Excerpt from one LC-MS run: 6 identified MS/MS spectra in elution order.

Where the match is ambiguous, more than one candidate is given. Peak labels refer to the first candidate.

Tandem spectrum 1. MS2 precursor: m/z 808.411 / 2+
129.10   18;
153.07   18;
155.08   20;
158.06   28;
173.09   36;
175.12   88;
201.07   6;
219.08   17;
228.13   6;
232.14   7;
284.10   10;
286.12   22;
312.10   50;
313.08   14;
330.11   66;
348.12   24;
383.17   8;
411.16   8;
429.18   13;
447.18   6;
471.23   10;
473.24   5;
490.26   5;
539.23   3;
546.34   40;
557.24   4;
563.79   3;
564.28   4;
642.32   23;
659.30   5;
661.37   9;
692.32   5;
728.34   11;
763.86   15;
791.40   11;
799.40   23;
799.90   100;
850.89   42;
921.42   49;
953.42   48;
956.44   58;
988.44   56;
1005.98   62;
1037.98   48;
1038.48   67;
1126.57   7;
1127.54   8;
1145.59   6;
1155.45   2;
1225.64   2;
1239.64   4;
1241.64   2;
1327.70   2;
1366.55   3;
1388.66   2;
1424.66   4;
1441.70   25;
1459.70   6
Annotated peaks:
175.12 y1
490.26 y4
1145.59 y10
1388.66 y12
1459.70 y13
471.23 b4
1126.57 b10
563.79 b10++
1239.64 b11
1441.70 b13
473.24 y4-NH3
1424.66 b13-NH3
799.40 precursor-H2O++
799.90 precursor-NH3++
564.28 b10++ isotope
Candidate peptides:
  RANENSNIQVLSDR (90%)

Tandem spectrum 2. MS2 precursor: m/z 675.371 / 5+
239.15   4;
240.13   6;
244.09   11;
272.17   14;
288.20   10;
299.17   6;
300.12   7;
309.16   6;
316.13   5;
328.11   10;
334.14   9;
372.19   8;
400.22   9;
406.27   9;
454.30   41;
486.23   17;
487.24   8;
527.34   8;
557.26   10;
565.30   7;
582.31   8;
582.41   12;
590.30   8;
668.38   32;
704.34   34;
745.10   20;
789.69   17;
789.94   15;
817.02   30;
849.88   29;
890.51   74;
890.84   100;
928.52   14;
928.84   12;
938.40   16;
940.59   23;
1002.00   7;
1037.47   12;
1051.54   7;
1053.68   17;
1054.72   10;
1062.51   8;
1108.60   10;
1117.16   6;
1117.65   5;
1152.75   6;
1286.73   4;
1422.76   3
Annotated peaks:
454.30 y4
406.27 y7++
940.59 y8
1053.68 y9
527.34 y9++
1152.75 y10
1117.16 y20++
745.10 y20+++
1286.73 y23++
890.51 y24+++
928.52 y25+++
334.14 b3
590.30 b5
704.34 b6
316.13 b3-H2O
309.16 int NPP
486.23 int DQKN
Candidate peptides:
  FADQKNPPNQSSNERPPSLLVIETKKPPLK (90%)

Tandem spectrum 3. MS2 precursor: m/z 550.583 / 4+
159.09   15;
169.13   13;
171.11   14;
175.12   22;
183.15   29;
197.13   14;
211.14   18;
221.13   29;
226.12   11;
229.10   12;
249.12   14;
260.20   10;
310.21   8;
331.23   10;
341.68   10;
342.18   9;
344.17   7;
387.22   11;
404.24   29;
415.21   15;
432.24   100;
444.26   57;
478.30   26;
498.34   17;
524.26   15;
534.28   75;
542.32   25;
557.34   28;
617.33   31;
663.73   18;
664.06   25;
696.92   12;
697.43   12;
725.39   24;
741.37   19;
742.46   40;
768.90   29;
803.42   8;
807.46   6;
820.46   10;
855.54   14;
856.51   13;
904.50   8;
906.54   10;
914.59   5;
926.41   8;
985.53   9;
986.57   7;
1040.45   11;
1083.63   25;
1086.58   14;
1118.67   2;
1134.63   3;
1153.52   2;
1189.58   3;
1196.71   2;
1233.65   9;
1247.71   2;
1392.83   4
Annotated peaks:
175.12 y1
444.26 y4
557.34 y5
742.46 y7
855.54 y8
1083.63 y10
542.32 y10++
1196.71 y11
1392.83 y13
696.92 y13++
663.73 y19+++
211.14 b2
404.24 b8++
183.15 a2
310.21 int PVL
342.18 int LPM
664.06 y19+++ isotope
697.43 y13++ isotope
Candidate peptides:
  LPPSLGNKPVLPMIGKLPATR (99%)

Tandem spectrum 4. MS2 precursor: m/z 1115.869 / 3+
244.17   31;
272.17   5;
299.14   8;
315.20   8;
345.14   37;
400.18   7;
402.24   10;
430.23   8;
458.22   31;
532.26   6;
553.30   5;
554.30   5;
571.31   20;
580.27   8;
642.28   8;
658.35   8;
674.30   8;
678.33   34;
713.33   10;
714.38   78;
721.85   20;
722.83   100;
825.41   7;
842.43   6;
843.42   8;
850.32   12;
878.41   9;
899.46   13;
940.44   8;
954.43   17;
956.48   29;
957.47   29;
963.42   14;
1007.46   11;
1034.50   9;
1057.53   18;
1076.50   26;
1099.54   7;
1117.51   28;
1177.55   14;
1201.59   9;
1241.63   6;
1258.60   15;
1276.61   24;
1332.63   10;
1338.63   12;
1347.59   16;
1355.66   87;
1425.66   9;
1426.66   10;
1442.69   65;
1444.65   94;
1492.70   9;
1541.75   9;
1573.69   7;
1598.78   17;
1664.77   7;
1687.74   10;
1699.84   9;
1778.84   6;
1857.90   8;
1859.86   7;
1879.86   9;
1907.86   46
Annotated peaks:
244.17 y2
315.20 y3
402.24 y4
714.38 y7
842.43 y8
899.46 y9
956.48 y10
1057.53 y11
1258.60 y13
1355.66 y14
678.33 y14++
1442.69 y15
721.85 y15++
1541.75 y16
1598.78 y17
1699.84 y18
1857.90 y20
345.14 b3
458.22 b4
571.31 b5
658.35 b6
843.42 b8
957.47 b9
1201.59 b11
1332.63 b12
1338.63 y14-NH3
1425.66 y15-NH3
713.33 y15-NH3++
553.30 b5-H2O
825.41 b8-H2O
940.44 b9-NH3
430.23 a4
299.14 int PSN
400.18 int PSNT
532.26 int PFMGV
1426.66 y15-NH3 isotope
Candidate peptides:
  SQEILSQGNPFMGVSATGVSPSNTGGQPSQSAPK (99%)

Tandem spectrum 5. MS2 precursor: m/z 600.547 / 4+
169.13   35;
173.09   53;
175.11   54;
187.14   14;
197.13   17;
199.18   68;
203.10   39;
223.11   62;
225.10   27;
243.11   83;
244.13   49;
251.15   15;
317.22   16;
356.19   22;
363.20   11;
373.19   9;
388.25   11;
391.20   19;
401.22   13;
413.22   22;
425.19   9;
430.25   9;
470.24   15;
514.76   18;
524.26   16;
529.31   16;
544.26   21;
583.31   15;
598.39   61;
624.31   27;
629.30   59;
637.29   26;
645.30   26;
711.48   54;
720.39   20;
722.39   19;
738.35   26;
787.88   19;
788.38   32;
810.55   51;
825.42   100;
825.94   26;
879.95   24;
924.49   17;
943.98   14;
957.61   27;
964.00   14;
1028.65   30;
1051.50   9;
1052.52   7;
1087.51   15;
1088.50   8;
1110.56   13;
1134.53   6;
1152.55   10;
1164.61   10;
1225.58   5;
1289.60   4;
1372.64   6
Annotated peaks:
243.11 y2
356.19 y3
629.30 y5
825.42 y7
413.22 y7++
924.49 y8
1110.56 y9
624.31 y10++
203.10 b2
1051.50 b9
1152.55 b10
1289.60 b11
645.30 b11++
738.35 b12++
787.88 b13++
225.10 y2-H2O
524.26 y4-H2O
1134.53 b10-H2O
175.11 a2
373.19 int VSW
425.19 int THW
470.24 int PVSW
720.39 int PVSWLH
788.38 b13++ isotope
Candidate peptides:
  TTFDKLETDTHWVPVSWLHS (90%)
Another precursor seems to contribute: TAAFVLPILQK/2 at m/z 600.87, with b2 173.09, b3 244.13, y3 388.25, b4 391.20, y5 598.39, y6 711.48, y7 810.55, y8 957.61, y9 1028.65

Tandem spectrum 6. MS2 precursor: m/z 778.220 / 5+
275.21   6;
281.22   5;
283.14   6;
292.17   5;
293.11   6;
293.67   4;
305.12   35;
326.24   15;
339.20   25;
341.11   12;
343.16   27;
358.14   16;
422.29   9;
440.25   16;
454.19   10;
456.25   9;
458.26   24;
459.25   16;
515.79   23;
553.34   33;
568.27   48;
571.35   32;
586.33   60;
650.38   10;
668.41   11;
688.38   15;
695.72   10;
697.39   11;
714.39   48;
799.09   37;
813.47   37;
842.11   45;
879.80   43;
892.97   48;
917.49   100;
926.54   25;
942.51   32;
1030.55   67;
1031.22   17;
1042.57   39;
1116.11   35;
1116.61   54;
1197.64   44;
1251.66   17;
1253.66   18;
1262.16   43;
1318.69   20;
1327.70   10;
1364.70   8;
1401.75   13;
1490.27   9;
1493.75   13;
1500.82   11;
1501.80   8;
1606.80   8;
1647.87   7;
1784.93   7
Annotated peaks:
275.21 y2
688.38 y5
917.49 y8
459.25 y8++
1030.55 y9
515.79 y9++
1401.75 y13
1500.82 y14
1647.87 y15
1784.93 y16
892.97 y16++
942.51 y17++
1042.57 y19++
1116.11 y20++
1197.64 y21++
1262.16 y22++
1318.69 y23++
326.24 b3
571.35 b6
1253.66 y22-NH3++
553.34 b6-H2O
650.38 b7-H2O
293.11 int EY
339.20 int PIQ
343.16 int NDL
358.14 int QND
440.25 int TPIQ
456.25 int NDLL
568.27 int PIQND
1116.61 y20++ isotope
Candidate peptides:
  VLISGTPIQNDLLEYFSLVHFVNSGILGTAHEFKK (90%)

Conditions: Material from Mus musculus was analysed. The sample: material: nuclear extract; extract: GFP-trap immunoprecipitate. Enzyme: trypsin. Fragment spectra were generated by HCD and measured on Q Exactive HF-X.